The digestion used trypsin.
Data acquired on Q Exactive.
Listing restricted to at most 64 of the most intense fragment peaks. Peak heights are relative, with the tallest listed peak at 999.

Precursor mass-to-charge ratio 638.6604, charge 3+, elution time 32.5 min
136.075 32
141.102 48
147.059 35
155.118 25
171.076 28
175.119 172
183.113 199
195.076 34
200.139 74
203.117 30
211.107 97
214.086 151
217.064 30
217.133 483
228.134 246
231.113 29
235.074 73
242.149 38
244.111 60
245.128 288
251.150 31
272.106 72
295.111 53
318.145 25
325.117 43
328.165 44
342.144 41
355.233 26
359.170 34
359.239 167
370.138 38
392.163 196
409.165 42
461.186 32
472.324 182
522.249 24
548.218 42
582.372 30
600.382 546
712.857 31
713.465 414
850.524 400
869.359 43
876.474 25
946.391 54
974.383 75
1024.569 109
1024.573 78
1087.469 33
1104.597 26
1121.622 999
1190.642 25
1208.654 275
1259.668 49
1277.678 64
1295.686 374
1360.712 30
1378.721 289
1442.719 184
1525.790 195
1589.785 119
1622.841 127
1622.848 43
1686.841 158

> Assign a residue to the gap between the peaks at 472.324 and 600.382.
A gap of 128.058 fits glutamine (Q), residue mass 128.059.

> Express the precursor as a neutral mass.
The calculation (m/z − 1.00728) × 3 returns 1912.959 Da.

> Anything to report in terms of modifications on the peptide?
Yes, it carries oxidation on M5 and propionamide on C9.

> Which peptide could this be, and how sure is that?
INPFM[Oxidation]SSPC[Propionamide]HIQIIAR (90%)

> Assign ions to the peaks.
175.119 y1 | 359.239 y3 | 472.324 y4 | 600.382 y5 | 713.465 y6 | 850.524 y7 | 1024.573 y8 | 1121.622 y9 | 1208.654 y10 | 1295.686 y11 | 1442.719 y12 | 1589.785 y13 | 1686.841 y14 | 228.134 b2 | 1104.597 y9-NH3 | 1190.642 y10-H2O | 1277.678 y11-H2O | 1378.721 y12-CH4SO | 712.857 y12-H2O++ | 1525.790 y13-CH4SO | 1622.841 y14-CH4SO | 211.107 b2-NH3 | 200.139 a2 | 217.064 internal M[Oxidation]S-H2O | 217.133 internal PF-CO | 235.074 internal M[Oxidation]S | 242.149 internal IQ | 244.111 internal PC[Propionamide]-CO | 245.128 internal PF | 251.150 internal HI | 272.106 internal PC[Propionamide] | 295.111 internal FM[Oxidation] | 355.233 internal IQI | 359.170 internal NPF | 392.163 internal PFM[Oxidation] | 409.165 internal PC[Propionamide]H | 522.249 internal PC[Propionamide]HI

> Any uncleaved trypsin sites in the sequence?
None were missed.

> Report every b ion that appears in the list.
b2.